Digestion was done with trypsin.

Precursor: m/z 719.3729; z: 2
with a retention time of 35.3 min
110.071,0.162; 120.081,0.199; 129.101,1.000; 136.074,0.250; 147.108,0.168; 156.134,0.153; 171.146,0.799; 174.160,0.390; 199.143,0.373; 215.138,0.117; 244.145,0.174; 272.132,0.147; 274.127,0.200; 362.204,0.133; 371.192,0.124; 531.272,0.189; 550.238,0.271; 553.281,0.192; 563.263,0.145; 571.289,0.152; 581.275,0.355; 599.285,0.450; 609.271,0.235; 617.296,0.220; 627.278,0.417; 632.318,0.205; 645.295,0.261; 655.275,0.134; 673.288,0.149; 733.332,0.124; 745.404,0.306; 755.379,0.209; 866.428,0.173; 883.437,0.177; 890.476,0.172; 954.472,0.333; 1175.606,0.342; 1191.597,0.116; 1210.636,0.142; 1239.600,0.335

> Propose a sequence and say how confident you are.
VVGDLAQFM(+15.99)VTNK
ID confidence: 0.99

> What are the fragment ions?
{"Imm-F": 120.081, "y1-18": 129.101, "a2": 171.146, "b2": 199.143, "y3": 362.204, "b4": 371.192, "y6": 755.379, "y7": 883.437, "y8-64": 890.476, "y8": 954.472, "y11-64": 1175.606, "y11": 1239.600}

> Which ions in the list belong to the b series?
b2 and b4.